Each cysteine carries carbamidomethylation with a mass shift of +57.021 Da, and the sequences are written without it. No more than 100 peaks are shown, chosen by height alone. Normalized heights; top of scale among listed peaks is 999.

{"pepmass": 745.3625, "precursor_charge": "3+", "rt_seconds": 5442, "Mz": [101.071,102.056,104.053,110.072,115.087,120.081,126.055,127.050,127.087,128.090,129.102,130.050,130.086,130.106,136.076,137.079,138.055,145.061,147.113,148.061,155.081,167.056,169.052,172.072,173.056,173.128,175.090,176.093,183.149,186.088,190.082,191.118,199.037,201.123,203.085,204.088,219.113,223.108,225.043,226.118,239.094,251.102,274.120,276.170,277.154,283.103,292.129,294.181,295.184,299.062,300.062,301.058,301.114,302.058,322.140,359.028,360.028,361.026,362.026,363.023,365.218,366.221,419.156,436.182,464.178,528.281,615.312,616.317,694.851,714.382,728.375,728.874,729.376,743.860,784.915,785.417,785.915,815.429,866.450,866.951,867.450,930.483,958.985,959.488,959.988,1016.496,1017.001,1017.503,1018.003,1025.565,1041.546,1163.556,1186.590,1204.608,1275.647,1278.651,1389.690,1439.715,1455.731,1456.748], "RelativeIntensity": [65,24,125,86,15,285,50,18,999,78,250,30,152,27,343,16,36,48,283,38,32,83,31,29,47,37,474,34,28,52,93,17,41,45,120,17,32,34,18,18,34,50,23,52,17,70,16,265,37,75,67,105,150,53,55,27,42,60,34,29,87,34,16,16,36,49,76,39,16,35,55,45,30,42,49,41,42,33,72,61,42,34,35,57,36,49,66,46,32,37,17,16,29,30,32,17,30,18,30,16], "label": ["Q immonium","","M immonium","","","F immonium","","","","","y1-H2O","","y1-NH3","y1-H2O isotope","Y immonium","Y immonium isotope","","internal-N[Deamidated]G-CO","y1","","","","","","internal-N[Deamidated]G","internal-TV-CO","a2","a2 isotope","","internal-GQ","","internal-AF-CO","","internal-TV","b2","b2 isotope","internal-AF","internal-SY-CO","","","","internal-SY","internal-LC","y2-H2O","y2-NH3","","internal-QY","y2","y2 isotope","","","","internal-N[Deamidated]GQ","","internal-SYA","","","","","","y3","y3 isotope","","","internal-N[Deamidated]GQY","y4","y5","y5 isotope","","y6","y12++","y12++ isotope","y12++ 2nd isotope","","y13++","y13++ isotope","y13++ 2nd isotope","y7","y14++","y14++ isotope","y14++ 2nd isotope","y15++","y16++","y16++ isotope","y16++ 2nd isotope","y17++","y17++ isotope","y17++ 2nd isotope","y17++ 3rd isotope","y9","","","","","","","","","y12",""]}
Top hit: AMN[Deamidated]GQYLCNRPITVSYAFK (95%)
Precursor mass error: -0.1 ppm; Cleavages seen: 14 of 18; Protein's organism: Homo sapiens

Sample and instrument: The sample under study is from Homo sapiens. The study develops a proteomic method to map SUMO2 modification sites on a proteome-wide scale. Human cells expressing 6His-tagged SUMO2 with a T90K mutation were used; SUMO2-conjugated proteins were purified and digested, and diGly-lysine remnant peptides were immunoprecipitated and analysed by LC-MS/MS, with heat shock among the conditions. Conditions of this sample: material: cells; method: Q Exactive LC-MS/MS. The spectra were recorded with HCD fragmentation.